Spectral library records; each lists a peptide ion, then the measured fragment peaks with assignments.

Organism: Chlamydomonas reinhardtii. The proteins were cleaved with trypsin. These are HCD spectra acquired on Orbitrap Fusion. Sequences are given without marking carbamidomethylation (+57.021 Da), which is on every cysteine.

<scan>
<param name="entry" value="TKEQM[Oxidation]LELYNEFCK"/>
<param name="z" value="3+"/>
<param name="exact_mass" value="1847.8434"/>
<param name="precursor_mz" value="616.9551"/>
<peak_mz>129.10 136.08 147.11 152.06 173.48 173.49 215.14 230.15 285.65 298.14 307.14 321.13 325.68 358.53 374.19 384.36 387.13 424.79 438.71 454.21 470.22 487.25 499.94 532.75 532.78 559.19 583.25 641.31 672.13 680.27 688.82 697.30 747.37 756.87 788.38 860.36 865.07 876.41 884.53 909.29 916.44 941.09 973.44 989.50 1064.39 1071.83 1084.47 1090.57 1102.49 1113.29 1119.56 1134.25 1203.17 1230.74 1268.68 1275.17 1292.15 1319.79 1340.40 1367.40 1513.63 1533.21 1661.71 1859.52</peak_mz>
<I>16.96 39.84 13.53 12.16 100.00 40.14 10.62 12.59 15.48 8.47 28.71 9.64 7.50 7.13 8.50 7.57 10.39 7.78 15.33 17.87 8.55 7.29 7.39 8.90 7.67 7.50 14.76 16.16 7.20 9.28 7.67 43.33 12.05 7.23 17.59 44.21 7.21 26.73 7.76 7.18 10.46 8.01 18.69 14.53 8.09 8.36 9.85 7.81 10.88 7.44 7.27 8.33 7.55 7.57 7.32 7.80 7.53 7.35 7.29 7.60 9.01 7.53 7.35 7.15</I>
<label>"y1-H2O" "Y immonium" "y1" "" "" "" "" "b2" "" "" "y2" "" "" "" "b6²⁺" "" "" "" "b7²⁺" "y3" "b4-NH3" "b4" "" "" "" "" "y4" "" "" "y5-NH3" "" "y5" "b6" "" "" "y6" "" "b7" "" "" "" "" "y7" "b8" "" "" "y8-H2O" "" "y8" "" "" "" "" "" "" "" "" "" "" "" "" "" "" ""</label>
</scan>
Probability correct: 99%

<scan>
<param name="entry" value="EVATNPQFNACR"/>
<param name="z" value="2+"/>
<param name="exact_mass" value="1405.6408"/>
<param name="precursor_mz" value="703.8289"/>
<peak_mz>145.10 152.06 173.48 173.48 195.54 201.12 211.11 229.12 243.58 248.27 254.15 269.12 276.03 282.14 300.15 303.36 335.15 420.17 446.71 474.42 483.86 497.23 503.73 520.23 572.11 608.16 613.76 616.98 650.24 651.57 666.42 666.45 667.30 698.15 725.90 775.84 795.36 812.53 834.22 865.26 869.24 892.41 901.44 913.59 917.01 920.80 958.49 959.27 1005.43 1006.45 1026.95 1028.10 1048.04 1048.10 1107.50 1178.54 1185.57 1188.64 1198.47 1201.71 1314.98 1326.20 1372.94 1388.19</peak_mz>
<I>4.95 10.00 7.57 60.40 4.97 15.58 5.42 6.59 4.90 5.25 4.90 7.20 5.17 8.16 7.03 4.91 5.09 4.77 23.89 7.16 6.80 5.54 7.39 8.87 4.73 21.81 5.14 5.73 5.35 4.89 5.49 7.71 16.71 5.22 4.99 5.58 5.52 5.53 6.48 4.83 5.15 100.00 5.21 4.72 5.18 4.83 5.63 5.22 6.21 19.92 5.02 5.70 5.02 5.13 11.50 10.66 5.91 5.15 5.55 4.80 4.96 4.78 4.82 5.27</I>
<label>"" "" "" "" "" "a2" "b2-H2O" "b2" "" "" "" "" "" "b3-H2O" "b3" "" "y2" "" "y7²⁺" "" "" "b5-H2O" "y8²⁺" "y4" "" "" "" "" "" "" "" "" "y5" "" "" "" "y6" "" "" "" "" "y7" "" "" "" "" "" "" "" "y8" "" "" "" "" "y9" "y10" "" "" "" "" "" "" "" ""</label>
</scan>
Probability correct: 99%

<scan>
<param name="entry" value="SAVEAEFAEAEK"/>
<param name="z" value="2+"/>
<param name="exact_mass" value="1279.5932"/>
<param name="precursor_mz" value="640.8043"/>
<peak_mz>131.08 136.08 143.12 159.08 173.48 173.48 175.12 185.13 195.09 201.12 213.12 229.12 239.11 246.16 254.15 258.14 300.15 330.92 347.19 355.00 382.16 382.66 383.24 385.26 387.19 408.19 428.73 466.71 476.24 482.27 499.30 516.72 547.27 548.24 556.23 561.24 596.25 601.69 607.64 609.76 610.26 618.77 631.35 666.72 694.34 711.24 716.37 723.06 771.10 791.90 823.38 856.46 876.49 894.42 941.29 1005.45 1019.52 1023.46 1047.30 1061.44 1122.53 1193.35 1202.89 1237.83</peak_mz>
<I>30.54 18.36 9.13 21.03 29.22 100.00 7.40 7.39 7.53 11.10 11.09 16.38 11.57 7.54 6.79 17.04 13.18 7.15 17.81 6.79 7.85 10.26 7.10 35.30 11.76 6.79 17.05 6.90 14.14 15.41 9.05 7.43 14.50 7.72 6.73 8.74 8.61 7.31 16.02 8.39 8.73 16.35 8.17 7.07 21.81 6.92 12.73 7.18 8.29 6.86 40.04 22.78 7.07 64.79 7.15 9.03 6.83 59.81 6.88 11.26 16.53 6.91 7.21 6.77</I>
<label>"a2" "" "" "b2" "" "" "" "" "" "" "" "" "" "" "" "b3" "internal AVE" "" "y3" "" "" "" "" "" "b4" "" "" "" "y4" "" "" "" "y5" "" "" "" "" "" "" "" "" "" "" "" "y6" "" "" "" "" "" "y7" "" "" "y8" "" "b10" "" "y9" "" "" "y10" "" "" ""</label>
</scan>
Probability correct: 99%